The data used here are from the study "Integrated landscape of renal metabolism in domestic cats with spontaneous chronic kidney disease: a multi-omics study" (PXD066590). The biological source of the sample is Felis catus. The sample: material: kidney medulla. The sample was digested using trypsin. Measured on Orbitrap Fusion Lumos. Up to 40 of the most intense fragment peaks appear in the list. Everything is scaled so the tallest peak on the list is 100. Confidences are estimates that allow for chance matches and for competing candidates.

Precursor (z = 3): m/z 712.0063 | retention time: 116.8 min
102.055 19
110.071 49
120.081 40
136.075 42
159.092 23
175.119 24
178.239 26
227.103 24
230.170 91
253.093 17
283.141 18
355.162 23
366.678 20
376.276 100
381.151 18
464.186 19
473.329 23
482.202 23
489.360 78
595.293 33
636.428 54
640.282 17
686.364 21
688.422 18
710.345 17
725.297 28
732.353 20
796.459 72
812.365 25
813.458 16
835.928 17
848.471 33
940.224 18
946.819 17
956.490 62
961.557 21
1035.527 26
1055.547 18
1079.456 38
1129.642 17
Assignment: DHQTWGPEQVC[+57.0215]C[+57.0215]FLK[+229.1629]
How sure: 99%
Mods: carbamidomethylation on C11, carbamidomethylation on C12 and a TMT 6/10/11-plex tag on K15
Chemical formula: C91[13C]4H141N24[15N]O27S2
Calculated monoisotopic mass: 2132.9975 Da
Precursor neutral mass: 2132.997 Da
Order not fixed by the main ion series: D1-H2, W5-G6, P7-Q9
Ion assignments:
376.276: y1
489.360: y2
636.428: y3
796.459: y4
956.490: y5
253.093: b2
381.151: b3
482.202: b4
725.297: b6
1079.456: b9
464.186: b4-H2O
227.103: internal PE
355.162: internal PEQ
102.055: imm E
110.071: imm H
120.081: imm F
159.092: imm W
230.170: cleaved tag